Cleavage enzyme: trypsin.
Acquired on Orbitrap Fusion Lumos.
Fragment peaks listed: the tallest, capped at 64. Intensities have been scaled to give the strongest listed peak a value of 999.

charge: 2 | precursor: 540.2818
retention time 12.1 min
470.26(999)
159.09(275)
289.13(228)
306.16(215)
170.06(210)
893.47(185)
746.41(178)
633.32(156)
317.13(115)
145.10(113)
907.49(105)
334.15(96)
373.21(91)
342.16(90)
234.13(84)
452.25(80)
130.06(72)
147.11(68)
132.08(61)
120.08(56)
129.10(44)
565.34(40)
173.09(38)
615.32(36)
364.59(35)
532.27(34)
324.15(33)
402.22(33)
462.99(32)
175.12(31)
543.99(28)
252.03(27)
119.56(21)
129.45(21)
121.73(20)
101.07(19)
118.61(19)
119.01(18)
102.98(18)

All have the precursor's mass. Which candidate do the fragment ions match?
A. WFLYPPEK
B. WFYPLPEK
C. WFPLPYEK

It's A: WFLYPPEK.

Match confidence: 99%
Assigned peaks: {"120.08": "imm F", "129.10": "y1-H2O", "147.11": "y1", "159.09": "imm W", "306.16": "a2", "324.15": "internal PPE", "334.15": "b2", "373.21": "y3", "452.25": "y4-H2O", "470.26": "y4", "615.32": "y5-H2O", "633.32": "y5", "746.41": "y6", "893.47": "y7"}